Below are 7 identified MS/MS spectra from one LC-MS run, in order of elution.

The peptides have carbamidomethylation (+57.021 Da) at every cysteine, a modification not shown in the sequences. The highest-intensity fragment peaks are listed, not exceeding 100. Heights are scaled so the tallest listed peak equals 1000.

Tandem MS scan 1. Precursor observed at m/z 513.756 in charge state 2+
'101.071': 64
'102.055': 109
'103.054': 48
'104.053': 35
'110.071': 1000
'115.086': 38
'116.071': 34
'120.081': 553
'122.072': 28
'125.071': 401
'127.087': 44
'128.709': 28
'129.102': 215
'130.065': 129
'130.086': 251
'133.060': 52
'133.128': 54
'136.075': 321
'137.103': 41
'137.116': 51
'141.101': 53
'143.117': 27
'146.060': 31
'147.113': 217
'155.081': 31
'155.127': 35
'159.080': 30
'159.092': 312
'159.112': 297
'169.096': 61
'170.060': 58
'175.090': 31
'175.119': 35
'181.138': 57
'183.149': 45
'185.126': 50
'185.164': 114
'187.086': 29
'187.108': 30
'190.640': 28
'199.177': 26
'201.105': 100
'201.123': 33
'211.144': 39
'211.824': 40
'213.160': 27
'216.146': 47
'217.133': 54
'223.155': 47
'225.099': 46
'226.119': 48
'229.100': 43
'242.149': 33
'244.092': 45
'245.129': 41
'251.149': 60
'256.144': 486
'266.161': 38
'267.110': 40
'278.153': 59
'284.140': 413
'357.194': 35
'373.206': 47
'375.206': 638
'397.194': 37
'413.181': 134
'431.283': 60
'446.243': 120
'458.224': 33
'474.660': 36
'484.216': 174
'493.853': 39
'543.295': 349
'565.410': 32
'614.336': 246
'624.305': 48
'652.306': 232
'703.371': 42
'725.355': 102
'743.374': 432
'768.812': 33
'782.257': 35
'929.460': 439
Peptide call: PWEAPAPMK (secure)
Peak assignments: 375.206 (y3), 256.144 (a2), 929.460 (y8), 743.374 (y7), 284.140 (b2), 543.295 (y5), 159.092 (Imm-W), 130.086 (y1-NH3), 614.336 (y6), 652.306 (b6), 147.113 (y1), 129.102 (y1-H2O), 484.216 (b4), 413.181 (b3), 446.243 (y4), 102.055 (Imm-E), 725.355 (y7-H2O), 201.105 (int PM-CO), 169.096 (int AP), 278.153 (y2), 141.101 (int AP-CO), 229.100 (int PM), 104.053 (Imm-M), 357.194 (y3-H2O)

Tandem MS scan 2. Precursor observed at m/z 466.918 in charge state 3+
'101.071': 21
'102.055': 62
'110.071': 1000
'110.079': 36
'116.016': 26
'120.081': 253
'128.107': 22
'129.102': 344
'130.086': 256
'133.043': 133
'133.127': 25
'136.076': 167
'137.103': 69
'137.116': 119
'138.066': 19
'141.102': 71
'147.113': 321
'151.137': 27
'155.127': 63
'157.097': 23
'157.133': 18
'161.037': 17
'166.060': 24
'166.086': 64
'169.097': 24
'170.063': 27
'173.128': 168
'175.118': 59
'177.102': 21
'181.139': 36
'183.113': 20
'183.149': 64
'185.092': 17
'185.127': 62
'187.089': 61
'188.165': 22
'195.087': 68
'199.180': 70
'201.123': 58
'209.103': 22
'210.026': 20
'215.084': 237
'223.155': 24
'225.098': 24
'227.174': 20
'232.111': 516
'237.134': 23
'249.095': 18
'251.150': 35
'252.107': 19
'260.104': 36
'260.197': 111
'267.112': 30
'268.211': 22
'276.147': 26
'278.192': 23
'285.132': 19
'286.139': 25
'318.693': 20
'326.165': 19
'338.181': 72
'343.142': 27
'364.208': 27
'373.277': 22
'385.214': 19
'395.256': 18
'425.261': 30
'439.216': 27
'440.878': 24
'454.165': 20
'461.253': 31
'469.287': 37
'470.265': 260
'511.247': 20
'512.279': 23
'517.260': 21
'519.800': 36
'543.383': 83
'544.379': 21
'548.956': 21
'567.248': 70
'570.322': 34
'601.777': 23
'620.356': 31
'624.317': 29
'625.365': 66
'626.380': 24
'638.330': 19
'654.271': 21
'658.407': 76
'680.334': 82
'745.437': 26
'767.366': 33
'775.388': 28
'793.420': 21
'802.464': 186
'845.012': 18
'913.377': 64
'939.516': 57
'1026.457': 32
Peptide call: CVTVHGSN(+0.98)GLLIK (secure)
Peak assignments: 110.071 (Imm-H), 232.111 (a2), 129.102 (y1-H2O), 147.113 (y1), 470.265 (y9^2+), 130.086 (y1-NH3), 802.464 (y8), 173.128 (int VT-CO), 133.043 (a1), 260.197 (y2), 543.383 (y5), 658.407 (y6), 338.181 (int TVH), 199.180 (int LL-CO), 195.087 (int HG), 913.377 (b9), 201.123 (int VT), 939.516 (y9), 519.800 (y10^2+), 260.104 (b2), 570.322 (y11^2+), 1026.457 (b10), 461.253 (y9-H2O^2+), 343.142 (b3-H2O), 745.437 (y7), 286.139 (int N(+0.98)GL), 237.134 (int VH), 373.277 (y3), 227.174 (int LL), 183.113 (int VT-H2O)

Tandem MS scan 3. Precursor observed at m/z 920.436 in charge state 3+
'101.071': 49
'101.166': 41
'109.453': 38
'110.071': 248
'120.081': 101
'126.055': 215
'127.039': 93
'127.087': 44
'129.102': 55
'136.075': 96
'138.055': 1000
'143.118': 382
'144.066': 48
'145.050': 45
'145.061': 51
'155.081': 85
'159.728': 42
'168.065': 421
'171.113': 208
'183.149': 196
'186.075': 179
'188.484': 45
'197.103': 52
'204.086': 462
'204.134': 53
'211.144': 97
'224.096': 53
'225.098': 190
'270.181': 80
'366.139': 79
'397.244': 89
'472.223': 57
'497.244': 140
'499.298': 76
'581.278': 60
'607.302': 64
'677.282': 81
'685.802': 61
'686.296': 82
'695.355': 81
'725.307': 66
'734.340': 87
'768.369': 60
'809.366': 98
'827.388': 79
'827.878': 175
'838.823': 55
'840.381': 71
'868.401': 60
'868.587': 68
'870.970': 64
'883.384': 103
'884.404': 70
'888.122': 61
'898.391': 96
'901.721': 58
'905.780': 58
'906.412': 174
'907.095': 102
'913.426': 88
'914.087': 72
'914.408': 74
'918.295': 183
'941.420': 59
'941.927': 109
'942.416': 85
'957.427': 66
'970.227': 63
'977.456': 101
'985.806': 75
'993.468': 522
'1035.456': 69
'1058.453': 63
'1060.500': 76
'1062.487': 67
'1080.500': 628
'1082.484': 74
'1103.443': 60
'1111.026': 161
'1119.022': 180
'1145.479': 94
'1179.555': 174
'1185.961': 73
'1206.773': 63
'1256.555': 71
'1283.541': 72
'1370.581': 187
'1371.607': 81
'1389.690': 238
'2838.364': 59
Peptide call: SHSTGGLQDTGNQSPLVSPSAMSSSAAGK (probable)
Peak assignments: 1080.500 (y12), 993.468 (y11), 110.071 (Imm-H), 1389.690 (y15), 225.098 (b2), 1370.581 (b14), 1179.555 (y13), 497.244 (y11^2+), 883.384 (b9), 809.366 (y9), 397.244 (int SPLV), 734.340 (b15^2+), 677.282 (b14-NH3^2+), 695.355 (y15^2+), 1060.500 (y22^2+), 1283.541 (b13), 1062.487 (y12-H2O), 725.307 (b15-H2O^2+), 607.302 (y7), 685.802 (b14^2+), 581.278 (y13-H2O^2+), 768.369 (b8), 129.102 (y1-H2O), 204.134 (y2), 197.103 (a2), 101.071 (Imm-Q)

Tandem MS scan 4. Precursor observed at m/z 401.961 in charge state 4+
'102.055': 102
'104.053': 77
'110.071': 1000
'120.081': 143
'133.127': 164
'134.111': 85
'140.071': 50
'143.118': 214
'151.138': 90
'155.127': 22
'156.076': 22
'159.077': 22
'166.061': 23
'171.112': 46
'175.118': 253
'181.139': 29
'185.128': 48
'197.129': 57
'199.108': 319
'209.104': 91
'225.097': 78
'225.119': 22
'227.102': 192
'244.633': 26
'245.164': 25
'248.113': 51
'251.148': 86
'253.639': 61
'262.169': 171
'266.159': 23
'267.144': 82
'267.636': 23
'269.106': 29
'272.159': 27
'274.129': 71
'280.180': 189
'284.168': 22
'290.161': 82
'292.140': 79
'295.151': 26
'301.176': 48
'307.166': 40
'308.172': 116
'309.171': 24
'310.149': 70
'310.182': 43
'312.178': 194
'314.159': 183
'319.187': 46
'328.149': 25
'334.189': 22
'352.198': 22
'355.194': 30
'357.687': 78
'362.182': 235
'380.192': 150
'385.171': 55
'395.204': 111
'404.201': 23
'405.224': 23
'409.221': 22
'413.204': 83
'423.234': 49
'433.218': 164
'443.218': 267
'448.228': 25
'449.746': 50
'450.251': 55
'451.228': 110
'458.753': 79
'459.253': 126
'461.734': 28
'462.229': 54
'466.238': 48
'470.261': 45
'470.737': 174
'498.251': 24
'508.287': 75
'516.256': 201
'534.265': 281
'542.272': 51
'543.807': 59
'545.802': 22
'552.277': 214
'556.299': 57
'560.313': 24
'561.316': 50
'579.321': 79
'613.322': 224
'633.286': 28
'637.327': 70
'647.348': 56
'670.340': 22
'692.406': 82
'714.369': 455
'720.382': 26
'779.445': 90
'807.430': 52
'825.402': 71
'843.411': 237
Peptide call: EIHATIPETGLMHR (secure)
Peak assignments: 110.071 (Imm-H), 714.369 (y6), 199.108 (int PE-CO), 534.265 (b5-H2O), 443.218 (y3), 175.118 (y1), 843.411 (y7), 362.182 (b3-H2O), 613.322 (y5), 143.118 (int GL-CO), 552.277 (b5), 516.256 (b10-H2O^2+), 312.178 (y2), 227.102 (int PE), 314.159 (y8^3+), 470.737 (y8^2+), 433.218 (b4-H2O), 380.192 (b3), 451.228 (b4), 102.055 (a1), 209.104 (int HA), 251.148 (int IH), 413.204 (y7-H2O^2+), 292.140 (int HAT-H2O), 357.687 (y6^2+), 104.053 (Imm-M), 825.402 (y7-H2O), 310.149 (int HAT), 556.299 (y4), 647.348 (b6-H2O), 385.171 (int PETG), 462.229 (y8-NH3^2+), 423.234 (a4), 171.112 (int GL), 307.166 (y5^2+), 269.106 (int MH), 461.734 (y8-H2O^2+), 272.159 (int TGL), 295.151 (y2-NH3), 328.149 (int PET), 498.251 (int PETGL), 267.636 (b5-H2O^2+), 225.119 (b2-H2O), 159.077 (int TG), 352.198 (a3), 409.221 (y11^3+)

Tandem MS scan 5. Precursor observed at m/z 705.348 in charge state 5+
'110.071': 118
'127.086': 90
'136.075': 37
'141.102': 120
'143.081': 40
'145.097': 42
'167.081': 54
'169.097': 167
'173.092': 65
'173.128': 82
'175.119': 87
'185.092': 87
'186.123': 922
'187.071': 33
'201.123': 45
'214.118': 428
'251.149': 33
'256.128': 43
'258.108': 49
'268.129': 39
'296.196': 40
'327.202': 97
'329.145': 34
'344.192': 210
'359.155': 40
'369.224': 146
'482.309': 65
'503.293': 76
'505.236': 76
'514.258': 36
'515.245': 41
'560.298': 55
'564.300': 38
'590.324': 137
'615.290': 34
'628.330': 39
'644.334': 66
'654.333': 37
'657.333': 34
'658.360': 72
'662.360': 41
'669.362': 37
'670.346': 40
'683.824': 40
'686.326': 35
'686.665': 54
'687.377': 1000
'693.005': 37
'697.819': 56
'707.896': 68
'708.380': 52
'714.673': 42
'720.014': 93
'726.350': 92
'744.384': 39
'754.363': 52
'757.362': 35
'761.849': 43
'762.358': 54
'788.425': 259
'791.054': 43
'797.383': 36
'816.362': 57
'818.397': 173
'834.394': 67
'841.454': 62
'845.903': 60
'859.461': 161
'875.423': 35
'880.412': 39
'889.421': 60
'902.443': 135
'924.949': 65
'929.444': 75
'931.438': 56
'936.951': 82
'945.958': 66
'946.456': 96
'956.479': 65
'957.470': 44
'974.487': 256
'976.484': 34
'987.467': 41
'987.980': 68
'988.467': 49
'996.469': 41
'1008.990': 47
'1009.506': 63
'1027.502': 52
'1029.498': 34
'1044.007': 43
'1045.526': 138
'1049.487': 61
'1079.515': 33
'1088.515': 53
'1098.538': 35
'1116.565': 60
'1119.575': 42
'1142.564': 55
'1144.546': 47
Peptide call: NVLSDSRPAMAPGSSHLGAPASTTTAADATPSGSLAR (probable)
Peak assignments: 687.377 (y7), 186.123 (a2), 214.118 (b2), 788.425 (y8), 974.487 (y10), 344.192 (y7^2+), 169.097 (int PA), 859.461 (y9), 1045.526 (y11), 590.324 (y6), 141.102 (int PA-CO), 110.071 (Imm-H), 327.202 (b3), 175.119 (y1), 185.092 (int PS), 173.128 (int LS-CO), 503.293 (y5), 173.092 (int TA), 924.949 (b19^2+), 956.479 (y10-H2O), 841.454 (y9-H2O), 1116.565 (y12), 1142.564 (b11), 167.081 (int PS-H2O), 258.108 (int AAD), 1008.990 (b21^2+), 1144.546 (b24-H2O^2+), 201.123 (int LS), 957.470 (y10-NH3), 256.128 (int PAS), 1044.007 (b22-NH3^2+), 145.097 (int TA-CO), 683.824 (b14-NH3^2+), 359.155 (int TAAD), 143.081 (int AA), 670.346 (y7-NH3), 669.362 (y7-H2O), 514.258 (y11-H2O^2+), 329.145 (int PGSS), 251.149 (int HL), 187.071 (int AD)

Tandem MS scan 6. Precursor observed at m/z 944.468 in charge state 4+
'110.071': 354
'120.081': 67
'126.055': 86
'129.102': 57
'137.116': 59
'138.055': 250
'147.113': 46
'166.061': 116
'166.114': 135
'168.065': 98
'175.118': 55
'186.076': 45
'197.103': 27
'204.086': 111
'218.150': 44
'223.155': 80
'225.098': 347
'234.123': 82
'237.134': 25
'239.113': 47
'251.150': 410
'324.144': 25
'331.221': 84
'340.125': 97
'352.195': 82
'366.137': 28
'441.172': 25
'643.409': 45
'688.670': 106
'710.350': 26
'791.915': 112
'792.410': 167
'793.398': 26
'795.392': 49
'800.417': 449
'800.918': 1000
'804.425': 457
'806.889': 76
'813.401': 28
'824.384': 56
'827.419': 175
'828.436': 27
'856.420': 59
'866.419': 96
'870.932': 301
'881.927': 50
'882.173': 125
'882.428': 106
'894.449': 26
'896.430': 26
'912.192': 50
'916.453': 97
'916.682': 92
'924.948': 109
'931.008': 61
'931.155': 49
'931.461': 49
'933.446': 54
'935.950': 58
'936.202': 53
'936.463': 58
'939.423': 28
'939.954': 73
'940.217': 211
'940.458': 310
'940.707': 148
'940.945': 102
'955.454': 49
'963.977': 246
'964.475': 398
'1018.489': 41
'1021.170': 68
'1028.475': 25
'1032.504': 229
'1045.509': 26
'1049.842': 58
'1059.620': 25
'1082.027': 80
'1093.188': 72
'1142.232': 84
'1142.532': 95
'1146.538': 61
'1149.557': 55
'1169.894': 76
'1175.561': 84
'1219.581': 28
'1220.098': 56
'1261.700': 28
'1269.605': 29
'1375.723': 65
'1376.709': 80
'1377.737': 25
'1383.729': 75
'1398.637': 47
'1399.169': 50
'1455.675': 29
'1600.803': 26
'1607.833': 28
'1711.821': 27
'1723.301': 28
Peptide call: LHTFESHKDEIFQVHWSPHNETILASSGTDRR (probable)
Peak assignments: 251.150 (b2), 964.475 (y17^2+ iso1), 110.071 (Imm-H), 870.932 (y16^2+), 963.977 (y17^2+), 1032.504 (y18^2+), 940.217 (precursor-NH3^4+), 827.419 (y15^2+), 166.114 (y2^2+), 882.173 (y30^4+ iso1), 924.948 (b15^2+), 882.428 (y30^4+ iso2), 688.670 (y18^3+), 916.453 (b15-NH3^2+), 331.221 (y2), 1175.561 (y30^3+), 352.195 (b3), 223.155 (a2), 1082.027 (y19^2+), 806.889 (b13^2+), 939.954 (precursor-H2O^4+), 120.081 (Imm-F), 856.420 (b14^2+), 1049.842 (y27^3+), 175.118 (y1), 881.927 (y30^4+), 955.454 (y17-NH3^2+), 1398.637 (b23-NH3^2+), 813.401 (y21^3+), 1219.581 (y21^2+), 1711.821 (b14), 710.350 (y13^2+)

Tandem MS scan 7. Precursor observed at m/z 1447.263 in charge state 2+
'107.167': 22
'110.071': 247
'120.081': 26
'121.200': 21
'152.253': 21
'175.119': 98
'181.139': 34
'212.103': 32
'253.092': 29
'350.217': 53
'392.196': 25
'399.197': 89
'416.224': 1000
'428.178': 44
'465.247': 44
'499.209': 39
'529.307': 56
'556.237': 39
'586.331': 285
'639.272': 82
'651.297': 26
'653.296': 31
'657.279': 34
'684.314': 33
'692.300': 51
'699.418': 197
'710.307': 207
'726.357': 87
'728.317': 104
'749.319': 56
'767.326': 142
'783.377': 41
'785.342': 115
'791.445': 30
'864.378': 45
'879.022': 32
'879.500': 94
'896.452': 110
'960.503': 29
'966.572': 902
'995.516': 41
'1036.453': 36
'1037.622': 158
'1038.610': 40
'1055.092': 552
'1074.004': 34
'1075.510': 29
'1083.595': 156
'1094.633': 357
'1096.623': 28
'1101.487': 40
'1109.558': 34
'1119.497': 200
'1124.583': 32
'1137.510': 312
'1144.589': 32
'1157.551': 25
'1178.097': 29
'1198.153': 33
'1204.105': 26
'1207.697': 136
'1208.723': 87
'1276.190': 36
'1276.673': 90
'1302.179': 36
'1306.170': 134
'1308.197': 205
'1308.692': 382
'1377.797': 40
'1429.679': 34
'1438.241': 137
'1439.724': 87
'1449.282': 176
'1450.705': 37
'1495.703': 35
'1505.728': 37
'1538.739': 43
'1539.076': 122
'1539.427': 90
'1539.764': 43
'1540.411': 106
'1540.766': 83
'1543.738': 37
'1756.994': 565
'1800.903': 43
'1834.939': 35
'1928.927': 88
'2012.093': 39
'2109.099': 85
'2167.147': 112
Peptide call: GPSGEAGTAGPPGTPGPQGLLGAPGILGLPGSR (secure)
Peak assignments: 416.224 (y4), 966.572 (y10), 1756.994 (y19), 1055.092 (y23^2+), 1094.633 (y12), 1137.510 (b14), 586.331 (y6), 710.307 (b9-H2O), 1119.497 (b14-H2O), 699.418 (y7), 1037.622 (y11), 1083.595 (y24^2+), 767.326 (b10-H2O), 1438.241 (precursor-H2O^2+), 1207.697 (y13), 785.342 (b10), 728.317 (b9), 175.119 (y1), 399.197 (y4-NH3), 639.272 (b8-H2O), 529.307 (y5), 864.378 (b11-H2O), 428.178 (b5), 1377.797 (y15), 2012.093 (y22), 499.209 (b6), 556.237 (b7), 1036.453 (b13), 657.279 (b8), 1198.153 (y27^2+), 879.022 (y19^2+)

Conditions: The sample was sourced from Homo sapiens. The study asks how similar mesenchymal stem cells derived from human embryonic stem cells are to bone marrow-derived mesenchymal stem cells, using the parental embryonic stem cells as reference, by RNA-seq and SILAC proteomics. For proteomics, the three cell types were SILAC-labelled (light, medium, heavy) and mixed 1:1:1. Each mix was split into cytosolic, nuclear and chromatin-bound fractions in three replicates, and each was analysed in 12 peptide fractions. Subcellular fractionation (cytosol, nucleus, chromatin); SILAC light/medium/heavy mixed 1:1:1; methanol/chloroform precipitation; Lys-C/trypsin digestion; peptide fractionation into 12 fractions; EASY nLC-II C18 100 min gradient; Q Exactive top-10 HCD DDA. Conditions of this sample: material: cultured cells; method: SILAC triplex (light, medium, heavy), Q Exactive HCD DDA; mixed cell types: embryonic stem cells, embryonic stem cell-derived MSC, bone marrow-derived MSC; extract: nuclear protein fraction; fraction: 7. Proteolytic enzyme: trypsin. The data were collected using HCD fragmentation.